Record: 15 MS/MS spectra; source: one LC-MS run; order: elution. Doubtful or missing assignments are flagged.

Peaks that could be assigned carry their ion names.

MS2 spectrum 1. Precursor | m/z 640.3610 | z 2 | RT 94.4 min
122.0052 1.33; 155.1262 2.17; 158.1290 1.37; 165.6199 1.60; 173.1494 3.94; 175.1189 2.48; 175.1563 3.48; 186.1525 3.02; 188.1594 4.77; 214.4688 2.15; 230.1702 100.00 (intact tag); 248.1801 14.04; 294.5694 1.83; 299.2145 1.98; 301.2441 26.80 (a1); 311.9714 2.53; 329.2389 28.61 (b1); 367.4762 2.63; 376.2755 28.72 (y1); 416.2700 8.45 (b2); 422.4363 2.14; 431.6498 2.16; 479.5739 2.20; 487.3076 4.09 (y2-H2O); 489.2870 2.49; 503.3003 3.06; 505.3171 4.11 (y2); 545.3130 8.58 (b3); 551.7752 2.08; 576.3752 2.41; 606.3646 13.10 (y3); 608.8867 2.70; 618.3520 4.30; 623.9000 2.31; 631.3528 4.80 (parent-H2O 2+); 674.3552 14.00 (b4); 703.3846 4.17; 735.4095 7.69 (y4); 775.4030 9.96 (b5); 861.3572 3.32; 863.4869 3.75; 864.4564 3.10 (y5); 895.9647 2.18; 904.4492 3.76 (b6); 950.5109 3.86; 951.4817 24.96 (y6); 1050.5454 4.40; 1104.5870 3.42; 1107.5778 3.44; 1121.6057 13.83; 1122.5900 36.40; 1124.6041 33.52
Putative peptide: [+229.1629]-VSEETEK[+229.1629] [0.99]
Mass error: +0.1 ppm
Backbone bonds with an ion: 6 of 6
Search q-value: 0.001
Source protein: Unconventional myosin-IXb (MYO9B, Q13459)

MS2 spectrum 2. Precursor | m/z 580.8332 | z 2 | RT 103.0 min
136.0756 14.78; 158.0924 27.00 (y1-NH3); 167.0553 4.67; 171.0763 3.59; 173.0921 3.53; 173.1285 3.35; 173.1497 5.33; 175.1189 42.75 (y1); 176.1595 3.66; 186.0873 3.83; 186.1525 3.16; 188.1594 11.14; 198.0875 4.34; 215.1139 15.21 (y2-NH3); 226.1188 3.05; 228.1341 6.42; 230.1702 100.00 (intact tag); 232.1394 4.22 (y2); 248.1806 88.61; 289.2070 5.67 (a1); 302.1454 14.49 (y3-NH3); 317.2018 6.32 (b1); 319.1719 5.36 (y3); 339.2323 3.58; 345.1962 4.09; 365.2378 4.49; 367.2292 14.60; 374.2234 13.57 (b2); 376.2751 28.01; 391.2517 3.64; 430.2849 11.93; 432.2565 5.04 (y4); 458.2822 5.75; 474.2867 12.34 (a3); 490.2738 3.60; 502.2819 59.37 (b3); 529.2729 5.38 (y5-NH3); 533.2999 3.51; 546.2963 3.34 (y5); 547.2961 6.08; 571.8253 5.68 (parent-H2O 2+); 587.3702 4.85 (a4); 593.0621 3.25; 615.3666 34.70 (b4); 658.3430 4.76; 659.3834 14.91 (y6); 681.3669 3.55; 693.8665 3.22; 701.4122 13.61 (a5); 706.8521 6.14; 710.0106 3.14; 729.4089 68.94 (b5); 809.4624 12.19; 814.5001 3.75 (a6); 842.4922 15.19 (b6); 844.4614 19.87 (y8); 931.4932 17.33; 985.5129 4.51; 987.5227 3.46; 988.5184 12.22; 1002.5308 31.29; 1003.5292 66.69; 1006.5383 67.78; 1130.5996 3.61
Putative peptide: [+229.1629]-SGQLNLSGR [0.99]
Mass error: +0.5 ppm
Backbone bonds with an ion: 8 of 8
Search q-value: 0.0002
Source protein: Leucine-rich repeat-containing protein 40 (LRRC40, Q9H9A6)

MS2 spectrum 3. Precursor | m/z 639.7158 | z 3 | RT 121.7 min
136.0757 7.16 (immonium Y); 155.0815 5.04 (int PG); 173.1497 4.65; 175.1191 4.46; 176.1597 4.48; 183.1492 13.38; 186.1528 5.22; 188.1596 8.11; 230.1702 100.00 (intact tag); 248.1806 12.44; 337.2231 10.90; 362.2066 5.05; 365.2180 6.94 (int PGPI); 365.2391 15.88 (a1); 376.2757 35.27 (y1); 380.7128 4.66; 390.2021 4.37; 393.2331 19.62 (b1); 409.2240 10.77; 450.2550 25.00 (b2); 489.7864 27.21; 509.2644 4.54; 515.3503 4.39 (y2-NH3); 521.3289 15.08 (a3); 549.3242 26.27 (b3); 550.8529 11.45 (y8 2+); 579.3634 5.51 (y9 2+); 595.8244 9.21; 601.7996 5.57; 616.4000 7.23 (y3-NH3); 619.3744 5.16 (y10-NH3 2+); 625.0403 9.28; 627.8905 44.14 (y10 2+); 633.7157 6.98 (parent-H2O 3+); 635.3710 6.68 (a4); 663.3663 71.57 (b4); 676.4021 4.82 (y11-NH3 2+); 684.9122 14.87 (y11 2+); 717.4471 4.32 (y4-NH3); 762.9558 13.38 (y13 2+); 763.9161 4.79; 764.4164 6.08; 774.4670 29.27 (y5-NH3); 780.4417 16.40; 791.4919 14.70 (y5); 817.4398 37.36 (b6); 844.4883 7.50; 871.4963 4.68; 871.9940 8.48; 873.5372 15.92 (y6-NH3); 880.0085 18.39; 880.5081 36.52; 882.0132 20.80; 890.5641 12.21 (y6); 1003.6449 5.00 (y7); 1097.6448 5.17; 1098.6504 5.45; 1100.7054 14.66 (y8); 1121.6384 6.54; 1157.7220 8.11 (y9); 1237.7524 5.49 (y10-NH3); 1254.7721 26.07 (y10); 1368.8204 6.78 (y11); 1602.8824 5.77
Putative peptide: [+229.1629]-YGVNPGPIVGTTRK[+229.1629] [0.99]
Mass error: +0.3 ppm
Backbone bonds with an ion: 10 of 13
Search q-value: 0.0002
Source protein: Lamina-associated polypeptide 2, isoform alpha (TMPO, P42166)

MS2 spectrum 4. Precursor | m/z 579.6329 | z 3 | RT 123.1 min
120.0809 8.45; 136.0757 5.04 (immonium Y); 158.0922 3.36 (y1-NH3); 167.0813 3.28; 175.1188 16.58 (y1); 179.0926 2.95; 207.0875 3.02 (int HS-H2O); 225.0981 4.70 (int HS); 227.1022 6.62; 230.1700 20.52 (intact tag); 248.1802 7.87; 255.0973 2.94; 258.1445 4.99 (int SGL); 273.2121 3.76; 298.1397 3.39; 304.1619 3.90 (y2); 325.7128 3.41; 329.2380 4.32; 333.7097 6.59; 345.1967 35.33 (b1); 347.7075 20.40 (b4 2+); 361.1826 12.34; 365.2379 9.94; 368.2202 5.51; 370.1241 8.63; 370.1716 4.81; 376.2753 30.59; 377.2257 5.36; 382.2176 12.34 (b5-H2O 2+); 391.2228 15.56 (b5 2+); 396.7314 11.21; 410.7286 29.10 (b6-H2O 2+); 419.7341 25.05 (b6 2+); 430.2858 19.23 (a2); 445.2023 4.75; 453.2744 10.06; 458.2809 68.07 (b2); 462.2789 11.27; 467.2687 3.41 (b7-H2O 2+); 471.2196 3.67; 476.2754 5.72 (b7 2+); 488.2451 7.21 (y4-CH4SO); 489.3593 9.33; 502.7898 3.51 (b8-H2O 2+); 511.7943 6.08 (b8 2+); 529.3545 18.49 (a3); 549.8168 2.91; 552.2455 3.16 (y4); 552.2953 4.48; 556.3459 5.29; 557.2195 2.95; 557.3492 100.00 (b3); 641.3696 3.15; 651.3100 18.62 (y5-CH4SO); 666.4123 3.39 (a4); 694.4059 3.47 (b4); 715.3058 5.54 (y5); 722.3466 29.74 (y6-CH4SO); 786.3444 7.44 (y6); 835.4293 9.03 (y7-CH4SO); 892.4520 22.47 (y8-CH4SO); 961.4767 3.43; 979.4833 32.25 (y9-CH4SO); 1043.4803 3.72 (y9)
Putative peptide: [+229.1629]-DIVHSGLAYTM[+15.9949]ER [0.99]
Mass error: +0.1 ppm
Backbone bonds with an ion: 11 of 12
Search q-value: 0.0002
Source protein: Glutamate dehydrogenase 1, mitochondrial (GLUD1, P00367)

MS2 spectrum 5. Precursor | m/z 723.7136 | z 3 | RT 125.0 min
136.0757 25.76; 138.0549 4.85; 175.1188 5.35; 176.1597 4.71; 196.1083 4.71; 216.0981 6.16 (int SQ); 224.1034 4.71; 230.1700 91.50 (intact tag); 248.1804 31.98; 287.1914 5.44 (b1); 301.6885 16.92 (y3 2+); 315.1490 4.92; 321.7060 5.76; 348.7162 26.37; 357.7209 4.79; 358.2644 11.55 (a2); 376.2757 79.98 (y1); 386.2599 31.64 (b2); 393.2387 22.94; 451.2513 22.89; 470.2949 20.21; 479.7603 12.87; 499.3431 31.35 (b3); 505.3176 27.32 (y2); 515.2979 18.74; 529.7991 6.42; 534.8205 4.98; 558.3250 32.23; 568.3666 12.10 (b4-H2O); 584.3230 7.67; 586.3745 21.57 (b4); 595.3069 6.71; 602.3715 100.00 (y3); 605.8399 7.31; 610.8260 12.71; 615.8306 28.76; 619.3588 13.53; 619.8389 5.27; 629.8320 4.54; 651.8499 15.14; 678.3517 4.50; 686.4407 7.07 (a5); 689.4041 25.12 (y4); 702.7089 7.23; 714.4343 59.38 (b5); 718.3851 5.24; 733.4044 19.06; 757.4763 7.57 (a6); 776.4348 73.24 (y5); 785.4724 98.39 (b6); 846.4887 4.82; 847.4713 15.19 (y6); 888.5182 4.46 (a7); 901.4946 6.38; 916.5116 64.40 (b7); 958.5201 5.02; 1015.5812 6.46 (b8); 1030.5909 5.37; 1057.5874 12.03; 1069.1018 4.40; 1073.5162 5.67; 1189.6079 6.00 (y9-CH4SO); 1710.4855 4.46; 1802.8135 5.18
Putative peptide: [+229.1629]-GVLSQAMVM[+15.9949]C[+57.0215]ASSPEK[+229.1629] [0.90]
Mass error: +6.7 ppm
Backbone bonds with an ion: 14 of 15
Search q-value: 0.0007
Source protein: Aminoacyl tRNA synthase complex-interacting multifunctional protein 1 (AIMP1, Q12904)

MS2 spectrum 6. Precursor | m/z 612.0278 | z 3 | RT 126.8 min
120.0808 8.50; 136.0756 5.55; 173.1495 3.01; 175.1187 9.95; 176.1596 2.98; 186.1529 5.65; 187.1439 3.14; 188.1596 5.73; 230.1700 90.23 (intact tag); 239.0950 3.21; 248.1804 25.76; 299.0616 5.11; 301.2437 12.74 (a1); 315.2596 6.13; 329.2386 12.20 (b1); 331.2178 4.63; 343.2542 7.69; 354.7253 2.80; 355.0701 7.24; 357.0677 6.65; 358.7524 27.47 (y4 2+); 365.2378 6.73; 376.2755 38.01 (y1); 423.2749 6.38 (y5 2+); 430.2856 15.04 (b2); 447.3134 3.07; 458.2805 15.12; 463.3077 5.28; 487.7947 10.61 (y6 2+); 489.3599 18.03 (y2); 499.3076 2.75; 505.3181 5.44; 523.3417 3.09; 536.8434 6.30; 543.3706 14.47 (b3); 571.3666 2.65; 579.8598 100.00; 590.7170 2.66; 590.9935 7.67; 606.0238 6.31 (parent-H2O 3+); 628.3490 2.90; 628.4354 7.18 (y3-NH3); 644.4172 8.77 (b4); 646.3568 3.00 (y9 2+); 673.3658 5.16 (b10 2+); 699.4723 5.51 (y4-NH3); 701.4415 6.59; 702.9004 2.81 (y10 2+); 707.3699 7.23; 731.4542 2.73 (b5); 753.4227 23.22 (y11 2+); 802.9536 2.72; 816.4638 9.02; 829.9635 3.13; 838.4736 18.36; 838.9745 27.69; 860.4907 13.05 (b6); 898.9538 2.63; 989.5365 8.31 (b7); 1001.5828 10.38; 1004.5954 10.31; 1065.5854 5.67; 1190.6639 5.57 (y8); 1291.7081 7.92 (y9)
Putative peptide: [+229.1629]-VTLTSEEEARLK[+229.1629] [0.99]
Mass error: +0.1 ppm
Backbone bonds with an ion: 10 of 11
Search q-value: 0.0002
Source protein: L-lactate dehydrogenase A chain (LDHA, P00338)

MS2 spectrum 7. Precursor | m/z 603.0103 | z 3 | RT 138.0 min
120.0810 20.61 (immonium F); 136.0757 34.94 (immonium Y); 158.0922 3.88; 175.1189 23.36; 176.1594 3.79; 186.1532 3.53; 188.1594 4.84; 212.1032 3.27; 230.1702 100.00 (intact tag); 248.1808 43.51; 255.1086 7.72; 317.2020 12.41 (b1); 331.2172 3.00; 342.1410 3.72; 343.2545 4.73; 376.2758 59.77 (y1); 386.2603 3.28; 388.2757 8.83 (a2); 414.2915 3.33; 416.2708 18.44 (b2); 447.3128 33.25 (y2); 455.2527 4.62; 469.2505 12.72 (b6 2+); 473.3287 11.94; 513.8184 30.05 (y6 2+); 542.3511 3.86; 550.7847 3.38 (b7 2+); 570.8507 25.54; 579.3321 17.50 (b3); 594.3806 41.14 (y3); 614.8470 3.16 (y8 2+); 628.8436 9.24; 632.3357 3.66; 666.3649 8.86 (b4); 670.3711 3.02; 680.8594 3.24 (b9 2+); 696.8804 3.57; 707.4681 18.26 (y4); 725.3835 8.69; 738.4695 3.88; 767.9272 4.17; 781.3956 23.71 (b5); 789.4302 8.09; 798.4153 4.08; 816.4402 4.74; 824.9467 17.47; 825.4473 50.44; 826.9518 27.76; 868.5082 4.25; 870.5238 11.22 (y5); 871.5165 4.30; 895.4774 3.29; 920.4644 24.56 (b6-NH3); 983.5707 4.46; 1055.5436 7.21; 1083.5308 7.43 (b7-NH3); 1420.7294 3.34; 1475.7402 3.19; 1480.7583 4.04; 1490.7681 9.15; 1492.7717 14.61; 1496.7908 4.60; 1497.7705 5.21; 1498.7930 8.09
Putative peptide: [+229.1629]-SVYSDRYIFAK[+229.1629] [0.99]
Mass error: +0.5 ppm
Backbone bonds with an ion: 10 of 10
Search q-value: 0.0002
Source protein: Deoxyguanosine kinase, mitochondrial (DGUOK, Q16854)

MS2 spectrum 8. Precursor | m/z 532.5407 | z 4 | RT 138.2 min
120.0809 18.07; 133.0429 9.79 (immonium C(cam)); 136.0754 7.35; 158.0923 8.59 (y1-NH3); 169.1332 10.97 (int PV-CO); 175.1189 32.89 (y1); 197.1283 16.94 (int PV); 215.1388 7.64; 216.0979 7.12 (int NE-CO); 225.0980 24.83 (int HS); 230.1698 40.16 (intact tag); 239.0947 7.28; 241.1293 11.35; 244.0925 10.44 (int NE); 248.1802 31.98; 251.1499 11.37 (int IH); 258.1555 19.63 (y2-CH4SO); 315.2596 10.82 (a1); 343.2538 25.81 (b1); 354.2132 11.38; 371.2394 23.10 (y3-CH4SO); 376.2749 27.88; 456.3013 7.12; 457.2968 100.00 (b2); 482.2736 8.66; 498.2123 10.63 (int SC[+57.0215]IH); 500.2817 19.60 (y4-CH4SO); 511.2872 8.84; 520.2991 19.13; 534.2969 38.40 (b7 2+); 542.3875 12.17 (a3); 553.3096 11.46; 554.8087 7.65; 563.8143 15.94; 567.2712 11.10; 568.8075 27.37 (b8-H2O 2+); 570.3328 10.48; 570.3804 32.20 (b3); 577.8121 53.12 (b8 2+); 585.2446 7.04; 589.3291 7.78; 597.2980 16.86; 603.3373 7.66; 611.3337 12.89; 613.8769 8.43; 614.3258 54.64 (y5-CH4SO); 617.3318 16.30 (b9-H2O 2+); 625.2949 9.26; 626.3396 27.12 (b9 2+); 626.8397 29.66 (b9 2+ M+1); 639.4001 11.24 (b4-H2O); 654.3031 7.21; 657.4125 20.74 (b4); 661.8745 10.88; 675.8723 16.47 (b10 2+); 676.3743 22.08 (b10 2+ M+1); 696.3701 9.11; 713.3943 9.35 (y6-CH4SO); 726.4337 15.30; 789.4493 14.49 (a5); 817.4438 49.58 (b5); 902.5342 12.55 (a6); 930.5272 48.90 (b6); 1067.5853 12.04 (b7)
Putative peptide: [+229.1629]-LNLSC[+57.0215]IHSPVVNELM[+15.9949]R [0.90]
Mass error: +7.4 ppm
Backbone bonds with an ion: 11 of 15
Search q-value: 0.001
Source protein: Nucleolar protein 58 (NOP58, Q9Y2X3)

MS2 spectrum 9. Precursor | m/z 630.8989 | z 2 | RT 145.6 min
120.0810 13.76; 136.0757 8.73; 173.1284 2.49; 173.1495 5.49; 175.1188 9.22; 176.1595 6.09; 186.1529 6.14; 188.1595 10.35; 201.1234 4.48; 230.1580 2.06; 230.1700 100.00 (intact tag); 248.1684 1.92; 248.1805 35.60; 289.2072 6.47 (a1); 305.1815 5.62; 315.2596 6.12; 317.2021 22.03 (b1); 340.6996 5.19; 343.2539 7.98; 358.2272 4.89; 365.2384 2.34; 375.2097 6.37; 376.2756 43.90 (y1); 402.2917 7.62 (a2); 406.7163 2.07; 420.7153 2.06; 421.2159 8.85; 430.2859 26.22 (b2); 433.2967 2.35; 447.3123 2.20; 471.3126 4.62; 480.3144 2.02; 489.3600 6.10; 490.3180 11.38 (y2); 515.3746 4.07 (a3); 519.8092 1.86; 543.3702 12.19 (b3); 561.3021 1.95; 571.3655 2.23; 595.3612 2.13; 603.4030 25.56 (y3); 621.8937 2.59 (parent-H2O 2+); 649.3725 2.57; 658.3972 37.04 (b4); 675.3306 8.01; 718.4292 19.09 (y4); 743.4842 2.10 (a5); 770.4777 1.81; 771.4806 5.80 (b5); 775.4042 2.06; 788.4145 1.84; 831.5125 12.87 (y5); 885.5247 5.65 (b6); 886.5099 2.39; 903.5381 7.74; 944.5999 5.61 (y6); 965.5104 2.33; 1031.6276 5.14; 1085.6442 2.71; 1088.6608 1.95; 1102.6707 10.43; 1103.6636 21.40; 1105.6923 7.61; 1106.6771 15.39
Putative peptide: [+229.1629]-SLIDLNK[+229.1629] [0.80] or [+229.1629]-SLLDLNK[+229.1629] [0.15]
These differ only by I and L, which have the same mass.

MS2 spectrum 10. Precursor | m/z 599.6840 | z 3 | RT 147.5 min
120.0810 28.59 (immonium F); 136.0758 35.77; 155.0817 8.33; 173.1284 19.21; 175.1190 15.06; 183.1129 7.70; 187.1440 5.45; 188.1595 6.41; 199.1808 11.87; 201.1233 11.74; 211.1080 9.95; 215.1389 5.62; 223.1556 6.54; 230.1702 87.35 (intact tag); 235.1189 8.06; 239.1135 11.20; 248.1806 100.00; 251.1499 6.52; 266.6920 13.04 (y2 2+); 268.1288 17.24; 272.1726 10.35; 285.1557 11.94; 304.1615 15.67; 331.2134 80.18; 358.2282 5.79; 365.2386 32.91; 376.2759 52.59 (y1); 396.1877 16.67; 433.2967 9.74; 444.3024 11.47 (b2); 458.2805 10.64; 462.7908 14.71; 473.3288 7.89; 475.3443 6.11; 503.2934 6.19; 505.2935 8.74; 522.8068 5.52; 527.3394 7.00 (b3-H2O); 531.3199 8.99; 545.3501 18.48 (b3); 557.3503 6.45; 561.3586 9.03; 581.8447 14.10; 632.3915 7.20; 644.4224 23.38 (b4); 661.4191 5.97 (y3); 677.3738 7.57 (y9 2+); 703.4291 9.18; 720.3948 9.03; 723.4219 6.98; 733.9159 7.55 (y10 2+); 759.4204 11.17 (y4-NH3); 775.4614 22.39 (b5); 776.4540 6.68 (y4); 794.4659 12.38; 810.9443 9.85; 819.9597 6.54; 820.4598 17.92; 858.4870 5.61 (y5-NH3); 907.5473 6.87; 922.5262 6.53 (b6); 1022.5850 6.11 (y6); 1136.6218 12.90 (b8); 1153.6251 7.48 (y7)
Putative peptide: [+229.1629]-TLTVMFVDERK[+229.1629] [0.99]
Mass error: +1.7 ppm
Backbone bonds with an ion: 10 of 10
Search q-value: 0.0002
Source protein: Filamin A-interacting protein 1-like (FILIP1L, Q4L180)

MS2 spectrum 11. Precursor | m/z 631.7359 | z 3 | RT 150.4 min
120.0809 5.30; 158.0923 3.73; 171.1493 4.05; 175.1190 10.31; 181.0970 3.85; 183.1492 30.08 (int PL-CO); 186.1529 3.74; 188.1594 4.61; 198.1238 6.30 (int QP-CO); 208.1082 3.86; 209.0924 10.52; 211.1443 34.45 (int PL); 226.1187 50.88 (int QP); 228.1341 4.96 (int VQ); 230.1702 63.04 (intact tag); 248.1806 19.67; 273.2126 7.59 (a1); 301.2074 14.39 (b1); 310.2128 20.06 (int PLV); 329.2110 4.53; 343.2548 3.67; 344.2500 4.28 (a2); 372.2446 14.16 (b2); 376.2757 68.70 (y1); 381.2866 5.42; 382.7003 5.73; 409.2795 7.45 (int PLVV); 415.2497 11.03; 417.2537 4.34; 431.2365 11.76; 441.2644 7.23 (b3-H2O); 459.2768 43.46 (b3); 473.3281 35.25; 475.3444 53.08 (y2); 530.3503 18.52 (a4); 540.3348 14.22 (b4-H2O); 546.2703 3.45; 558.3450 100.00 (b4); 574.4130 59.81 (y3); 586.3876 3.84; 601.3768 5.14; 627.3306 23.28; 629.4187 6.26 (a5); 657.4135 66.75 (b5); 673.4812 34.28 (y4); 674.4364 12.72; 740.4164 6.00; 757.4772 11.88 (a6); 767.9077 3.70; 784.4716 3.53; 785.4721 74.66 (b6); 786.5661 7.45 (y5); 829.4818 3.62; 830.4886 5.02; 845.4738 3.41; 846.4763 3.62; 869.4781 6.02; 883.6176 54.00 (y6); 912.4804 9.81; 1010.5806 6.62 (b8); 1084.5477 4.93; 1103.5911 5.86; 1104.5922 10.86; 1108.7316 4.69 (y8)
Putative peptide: [+229.1629]-AASVVQPQPLVVVK[+229.1629] [0.99]
Mass error: -0.3 ppm
Backbone bonds with an ion: 12 of 13
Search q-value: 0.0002
Source protein: Bromodomain-containing protein 4 (BRD4, O60885)

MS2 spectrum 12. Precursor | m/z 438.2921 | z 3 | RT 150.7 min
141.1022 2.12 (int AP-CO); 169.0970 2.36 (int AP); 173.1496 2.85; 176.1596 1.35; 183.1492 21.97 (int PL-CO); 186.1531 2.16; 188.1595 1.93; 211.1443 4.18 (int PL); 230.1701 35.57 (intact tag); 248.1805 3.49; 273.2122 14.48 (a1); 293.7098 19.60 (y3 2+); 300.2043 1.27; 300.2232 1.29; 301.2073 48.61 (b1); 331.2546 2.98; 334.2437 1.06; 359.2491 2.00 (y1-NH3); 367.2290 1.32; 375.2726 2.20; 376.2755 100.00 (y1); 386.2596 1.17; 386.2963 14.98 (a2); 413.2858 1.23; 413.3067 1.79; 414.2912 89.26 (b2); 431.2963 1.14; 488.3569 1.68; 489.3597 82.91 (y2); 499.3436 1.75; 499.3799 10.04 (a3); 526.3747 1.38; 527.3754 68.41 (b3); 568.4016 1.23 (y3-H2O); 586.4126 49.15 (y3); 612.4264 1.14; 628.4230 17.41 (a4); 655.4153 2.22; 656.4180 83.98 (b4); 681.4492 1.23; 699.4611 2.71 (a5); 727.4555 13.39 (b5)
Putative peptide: [+229.1629]-ALLEAPLK[+229.1629] [0.99]
Mass error: +1.0 ppm
Backbone bonds with an ion: 7 of 7
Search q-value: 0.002
Source protein: Latent-transforming growth factor beta-binding protein 2 (LTBP2, Q14767)

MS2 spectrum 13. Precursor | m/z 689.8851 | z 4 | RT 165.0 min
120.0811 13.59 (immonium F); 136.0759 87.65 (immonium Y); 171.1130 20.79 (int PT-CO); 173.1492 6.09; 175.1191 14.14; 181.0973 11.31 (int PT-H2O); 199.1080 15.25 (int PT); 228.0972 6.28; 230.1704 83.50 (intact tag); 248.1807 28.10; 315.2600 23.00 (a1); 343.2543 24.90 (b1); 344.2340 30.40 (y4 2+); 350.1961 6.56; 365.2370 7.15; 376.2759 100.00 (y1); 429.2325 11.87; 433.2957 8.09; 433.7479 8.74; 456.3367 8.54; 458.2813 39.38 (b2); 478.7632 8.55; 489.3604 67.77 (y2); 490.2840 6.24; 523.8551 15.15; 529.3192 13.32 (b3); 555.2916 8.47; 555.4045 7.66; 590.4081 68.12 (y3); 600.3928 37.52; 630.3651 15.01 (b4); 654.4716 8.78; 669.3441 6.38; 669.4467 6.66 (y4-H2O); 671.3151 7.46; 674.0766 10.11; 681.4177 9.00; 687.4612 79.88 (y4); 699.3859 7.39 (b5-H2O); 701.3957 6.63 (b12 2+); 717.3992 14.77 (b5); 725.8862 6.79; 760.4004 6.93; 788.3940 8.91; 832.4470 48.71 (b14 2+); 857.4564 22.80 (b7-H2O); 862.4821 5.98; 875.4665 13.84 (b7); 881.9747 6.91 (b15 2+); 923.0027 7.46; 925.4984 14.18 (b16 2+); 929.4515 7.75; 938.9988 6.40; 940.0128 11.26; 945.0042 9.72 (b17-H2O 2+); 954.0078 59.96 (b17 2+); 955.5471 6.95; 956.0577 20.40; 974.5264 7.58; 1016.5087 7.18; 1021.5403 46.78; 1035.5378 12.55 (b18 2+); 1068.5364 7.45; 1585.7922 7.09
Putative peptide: [+229.1629]-IDATSASVLASRFDVSGYPTIK[+229.1629] [0.99]
Mass error: -1.8 ppm
Backbone bonds with an ion: 15 of 21
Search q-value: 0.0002
Source protein: Protein disulfide-isomerase A4 (PDIA4, P13667)

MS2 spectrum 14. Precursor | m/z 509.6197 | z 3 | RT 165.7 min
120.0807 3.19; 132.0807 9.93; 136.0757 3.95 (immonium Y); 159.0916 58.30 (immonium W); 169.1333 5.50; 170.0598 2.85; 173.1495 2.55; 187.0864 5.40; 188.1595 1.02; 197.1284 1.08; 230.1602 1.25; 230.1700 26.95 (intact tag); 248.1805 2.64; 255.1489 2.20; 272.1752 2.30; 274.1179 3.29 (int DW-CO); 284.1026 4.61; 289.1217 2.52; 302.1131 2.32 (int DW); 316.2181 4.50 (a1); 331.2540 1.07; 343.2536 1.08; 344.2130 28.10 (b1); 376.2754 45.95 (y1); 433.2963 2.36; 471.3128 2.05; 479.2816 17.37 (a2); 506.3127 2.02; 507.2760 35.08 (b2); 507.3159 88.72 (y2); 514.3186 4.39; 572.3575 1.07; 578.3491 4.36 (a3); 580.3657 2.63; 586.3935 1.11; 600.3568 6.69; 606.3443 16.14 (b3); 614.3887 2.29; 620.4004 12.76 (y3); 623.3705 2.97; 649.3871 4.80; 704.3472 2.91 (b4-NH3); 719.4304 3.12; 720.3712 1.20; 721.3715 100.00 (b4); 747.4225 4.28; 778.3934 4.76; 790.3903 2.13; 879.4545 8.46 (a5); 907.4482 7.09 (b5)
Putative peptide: [+229.1629]-NYVDWIMK[+229.1629] [0.99]
Mass error: +0.3 ppm
Backbone bonds with an ion: 7 of 7
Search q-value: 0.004
Source protein: Complement C1s subcomponent (C1S, P09871)

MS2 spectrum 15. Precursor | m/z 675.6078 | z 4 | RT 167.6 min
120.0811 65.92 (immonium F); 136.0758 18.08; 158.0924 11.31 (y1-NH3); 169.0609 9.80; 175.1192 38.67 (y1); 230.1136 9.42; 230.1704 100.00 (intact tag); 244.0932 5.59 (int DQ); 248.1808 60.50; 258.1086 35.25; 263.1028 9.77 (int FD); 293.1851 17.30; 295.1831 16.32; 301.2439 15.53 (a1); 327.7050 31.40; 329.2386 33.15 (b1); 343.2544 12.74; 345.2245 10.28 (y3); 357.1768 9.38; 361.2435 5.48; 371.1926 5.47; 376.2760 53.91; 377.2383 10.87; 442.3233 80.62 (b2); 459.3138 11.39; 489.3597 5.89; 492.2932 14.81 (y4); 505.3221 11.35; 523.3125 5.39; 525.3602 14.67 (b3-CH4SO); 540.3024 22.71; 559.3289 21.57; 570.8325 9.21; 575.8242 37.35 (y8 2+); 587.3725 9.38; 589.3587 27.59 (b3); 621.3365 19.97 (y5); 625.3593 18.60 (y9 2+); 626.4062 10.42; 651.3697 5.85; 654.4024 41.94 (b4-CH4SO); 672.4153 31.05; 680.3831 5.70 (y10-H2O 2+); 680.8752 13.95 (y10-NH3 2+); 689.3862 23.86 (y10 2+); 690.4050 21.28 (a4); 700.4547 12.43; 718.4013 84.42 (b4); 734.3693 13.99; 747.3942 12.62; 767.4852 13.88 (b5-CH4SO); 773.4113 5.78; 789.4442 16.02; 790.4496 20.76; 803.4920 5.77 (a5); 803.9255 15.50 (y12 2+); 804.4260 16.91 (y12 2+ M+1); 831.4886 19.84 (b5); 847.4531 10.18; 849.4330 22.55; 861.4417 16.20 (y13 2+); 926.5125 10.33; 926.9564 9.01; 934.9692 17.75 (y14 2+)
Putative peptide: [+229.1629]-VIM[+15.9949]ELFDNDQVGK[+229.1629]DEFLGR [0.99]
Mass error: -0.8 ppm
Backbone bonds with an ion: 14 of 18
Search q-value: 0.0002
Source protein: Myoferlin (MYOF, Q9NZM1)

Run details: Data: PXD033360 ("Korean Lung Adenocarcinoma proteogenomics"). Organism of origin: Homo sapiens. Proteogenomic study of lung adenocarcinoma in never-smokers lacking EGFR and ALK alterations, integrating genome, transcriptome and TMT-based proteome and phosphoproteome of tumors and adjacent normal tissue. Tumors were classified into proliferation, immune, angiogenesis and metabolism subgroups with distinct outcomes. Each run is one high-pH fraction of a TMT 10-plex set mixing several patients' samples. Sample details: material: lung tissue; clinical group: never-smoker lung adenocarcinoma without EGFR or ALK alteration; extract: tryptic peptides, high-pH reversed-phase fraction, global proteome; fraction: 17. The proteins had been digested by trypsin. Recorded with HCD fragmentation (instrument: Q Exactive).